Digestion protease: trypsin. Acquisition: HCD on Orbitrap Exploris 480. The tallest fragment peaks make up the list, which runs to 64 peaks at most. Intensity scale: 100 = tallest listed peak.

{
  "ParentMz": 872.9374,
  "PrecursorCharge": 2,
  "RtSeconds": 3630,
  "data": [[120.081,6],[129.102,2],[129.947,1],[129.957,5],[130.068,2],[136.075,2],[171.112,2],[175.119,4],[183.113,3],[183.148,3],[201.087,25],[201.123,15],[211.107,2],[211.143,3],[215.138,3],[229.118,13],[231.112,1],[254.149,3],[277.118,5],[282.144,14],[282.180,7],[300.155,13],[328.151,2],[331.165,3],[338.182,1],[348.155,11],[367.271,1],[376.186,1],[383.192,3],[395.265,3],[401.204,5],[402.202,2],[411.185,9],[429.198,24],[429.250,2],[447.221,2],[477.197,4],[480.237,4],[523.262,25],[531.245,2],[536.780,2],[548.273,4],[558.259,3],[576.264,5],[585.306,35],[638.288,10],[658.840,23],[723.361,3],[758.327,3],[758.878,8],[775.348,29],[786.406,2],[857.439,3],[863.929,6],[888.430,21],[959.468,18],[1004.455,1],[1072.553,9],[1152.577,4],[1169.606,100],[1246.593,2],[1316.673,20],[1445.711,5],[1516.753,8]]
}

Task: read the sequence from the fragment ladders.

Since the precursor at m/z 872.9374 has charge 2+, its neutral mass is 1743.860 Da.

Reading the y ions from the C-terminus, with water plus a proton (19.018) as the start:
y1 175.119: +156.101 = R
y2 338.182: +163.063 = Y
y4 523.262: +185.080 = a gap that could be A + N, or G + Q
y5 638.288: +115.026 = D
y6 775.348: +137.060 = H
y7 888.430: +113.082 = L/I
y8 959.468: +71.038 = A
y9 1072.553: +113.085 = L/I
y10 1169.606: +97.053 = P
y11 1316.673: +147.067 = F
y12 1445.711: +129.038 = E
y13 1516.753: +71.042 = A
Difference between MH+ and the last y ion: 228.11 = a gap that could be D + L/I, or E + V

Start at 1.007 (a proton) and follow the b series from the N-terminus:
b2 229.118: +228.111 = a gap that could be D + L/I, or E + V, or M + P
b3 300.155: +71.037 = A
b4 429.198: +129.043 = E
b5 576.264: +147.066 = F
b7 786.406: +210.142 = a gap that could be L/I + P
b8 857.439: +71.033 = A

What the steps support is (228.111 Da)AEFPLALHD(185.080 Da)YR; they leave the rest open. Any L could be I.

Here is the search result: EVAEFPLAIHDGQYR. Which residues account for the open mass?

Gap 228.111 -> EV (228.111)
Gap 185.080 -> GQ (185.080)
Whole peptide: calculated 1743.858 Da, measured 1743.860.

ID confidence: very high
Annotation:
F immonium 120.081
Y immonium 136.075
int(VA) 171.112
y1 175.119
int(PL-CO) 183.148
int(AE) 201.087
a2 201.123
b2-H2O 211.107
int(PL) 211.143
b2 229.118
int(EF) 277.118
b3-H2O 282.144
int(PLA) 282.180
b3 300.155
y2 338.182
int(AEF) 348.155
int(PLAI) 395.265
a4 401.204
b4-H2O 411.185
b4 429.198
int(FPLA) 429.250
int(VAEF) 447.221
y8++ 480.237
y4 523.262
y9++ 536.780
a5 548.273
b5-H2O 558.259
b5 576.264
y10++ 585.306
y5 638.288
y11++ 658.840
y12++ 723.361
y6-NH3 758.327
y13++ 758.878
y6 775.348
b7 786.406
b8 857.439
prec-H2O++ 863.929
y7 888.430
y8 959.468
y9 1072.553
y10-NH3 1152.577
y10 1169.606
y11 1316.673
y12 1445.711
y13 1516.753